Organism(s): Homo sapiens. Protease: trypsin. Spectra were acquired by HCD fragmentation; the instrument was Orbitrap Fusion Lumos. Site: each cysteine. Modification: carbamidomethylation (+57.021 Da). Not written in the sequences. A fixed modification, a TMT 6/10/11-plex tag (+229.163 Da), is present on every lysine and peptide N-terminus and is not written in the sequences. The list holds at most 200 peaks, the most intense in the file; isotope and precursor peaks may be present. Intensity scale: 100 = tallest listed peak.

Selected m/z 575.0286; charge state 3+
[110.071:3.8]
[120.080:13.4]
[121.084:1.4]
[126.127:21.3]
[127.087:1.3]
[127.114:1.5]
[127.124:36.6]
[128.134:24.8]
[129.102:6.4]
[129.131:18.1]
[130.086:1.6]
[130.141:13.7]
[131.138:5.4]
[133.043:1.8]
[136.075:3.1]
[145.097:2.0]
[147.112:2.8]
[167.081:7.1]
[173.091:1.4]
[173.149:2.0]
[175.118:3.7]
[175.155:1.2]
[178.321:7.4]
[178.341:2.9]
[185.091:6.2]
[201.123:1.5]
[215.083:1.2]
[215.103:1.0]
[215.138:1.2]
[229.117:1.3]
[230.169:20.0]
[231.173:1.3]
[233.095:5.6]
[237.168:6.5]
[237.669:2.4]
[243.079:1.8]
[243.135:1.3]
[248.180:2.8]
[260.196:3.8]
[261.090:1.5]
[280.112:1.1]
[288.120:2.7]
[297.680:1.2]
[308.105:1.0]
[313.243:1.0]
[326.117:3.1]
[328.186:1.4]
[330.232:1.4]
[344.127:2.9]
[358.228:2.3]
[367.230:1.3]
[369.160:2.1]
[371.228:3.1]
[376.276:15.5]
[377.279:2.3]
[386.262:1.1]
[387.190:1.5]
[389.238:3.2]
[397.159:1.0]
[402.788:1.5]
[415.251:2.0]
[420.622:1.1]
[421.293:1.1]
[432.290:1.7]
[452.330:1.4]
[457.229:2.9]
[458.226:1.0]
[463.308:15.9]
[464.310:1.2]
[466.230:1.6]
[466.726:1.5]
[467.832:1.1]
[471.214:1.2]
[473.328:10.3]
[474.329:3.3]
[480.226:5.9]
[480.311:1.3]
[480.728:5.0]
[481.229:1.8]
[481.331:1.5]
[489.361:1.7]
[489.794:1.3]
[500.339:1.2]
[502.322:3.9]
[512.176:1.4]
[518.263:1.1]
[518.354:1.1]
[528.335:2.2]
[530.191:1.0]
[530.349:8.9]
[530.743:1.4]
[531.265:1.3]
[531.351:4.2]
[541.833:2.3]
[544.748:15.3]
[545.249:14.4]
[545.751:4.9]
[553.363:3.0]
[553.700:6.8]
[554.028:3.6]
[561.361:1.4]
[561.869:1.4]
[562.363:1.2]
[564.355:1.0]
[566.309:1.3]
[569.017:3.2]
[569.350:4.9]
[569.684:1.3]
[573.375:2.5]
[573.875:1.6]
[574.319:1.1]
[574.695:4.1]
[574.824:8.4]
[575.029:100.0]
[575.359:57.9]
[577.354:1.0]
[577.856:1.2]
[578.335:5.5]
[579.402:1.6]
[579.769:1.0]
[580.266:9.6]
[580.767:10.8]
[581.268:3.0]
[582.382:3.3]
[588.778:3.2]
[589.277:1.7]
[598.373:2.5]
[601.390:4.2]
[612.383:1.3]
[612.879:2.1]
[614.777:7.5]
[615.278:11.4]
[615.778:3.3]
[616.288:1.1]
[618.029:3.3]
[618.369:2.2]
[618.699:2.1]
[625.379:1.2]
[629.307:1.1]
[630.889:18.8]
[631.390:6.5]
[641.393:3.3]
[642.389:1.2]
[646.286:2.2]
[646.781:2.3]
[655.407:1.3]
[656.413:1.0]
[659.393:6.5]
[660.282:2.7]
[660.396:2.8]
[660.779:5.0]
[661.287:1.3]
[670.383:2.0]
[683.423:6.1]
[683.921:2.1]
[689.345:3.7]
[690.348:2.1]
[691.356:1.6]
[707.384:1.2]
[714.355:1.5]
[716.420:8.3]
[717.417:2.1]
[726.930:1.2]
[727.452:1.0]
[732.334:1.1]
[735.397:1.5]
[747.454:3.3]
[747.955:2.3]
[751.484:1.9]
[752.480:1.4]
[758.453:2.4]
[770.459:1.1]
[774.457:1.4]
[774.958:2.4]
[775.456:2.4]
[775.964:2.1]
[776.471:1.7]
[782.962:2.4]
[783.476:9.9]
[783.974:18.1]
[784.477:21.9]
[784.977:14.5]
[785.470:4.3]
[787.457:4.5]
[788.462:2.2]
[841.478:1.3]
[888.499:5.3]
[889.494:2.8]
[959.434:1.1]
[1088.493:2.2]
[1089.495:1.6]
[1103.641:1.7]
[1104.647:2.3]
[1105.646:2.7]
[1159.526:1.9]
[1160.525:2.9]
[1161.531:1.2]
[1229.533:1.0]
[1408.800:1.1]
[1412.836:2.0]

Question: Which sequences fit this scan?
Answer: QGIIFKN(deam)SK 99%

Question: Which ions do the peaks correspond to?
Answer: y1 = 376.276 | y2 = 463.308 | y3 = 578.335 | y5(2+) = 541.833 | y6(2+) = 598.373 | y8(2+) = 683.423 | b1 = 358.228 | b2 = 415.251 | b3 = 528.335 | b6(2+) = 573.375 | b7(2+) = 630.889 | a1 = 330.232 | a3 = 500.339 | prec-NH3(3+) = 569.350 | prec(3+) = 575.029 | F immonium = 120.080 | cleaved tag = 230.169 | reporter ion = 126.127 | reporter ion = 127.124 | reporter ion = 128.134 | reporter ion = 129.131 | reporter ion = 130.141 | reporter ion = 131.138 | F immonium+i = 121.084 | cleaved tag+i = 231.173 | y1+i = 377.279 | y2+i = 464.310 | prec-NH3(3+)+i = 569.684 | b6(2+)+i = 573.875 | prec(3+)+i = 575.359 | b7(2+)+i = 631.390 | y8(2+)+i = 683.921

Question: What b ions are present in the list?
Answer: b1, b2, b3, b6 and b7.

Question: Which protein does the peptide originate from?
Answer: FACT complex subunit SSRP1 (SSRP1, Q08945), residues 28 to 36.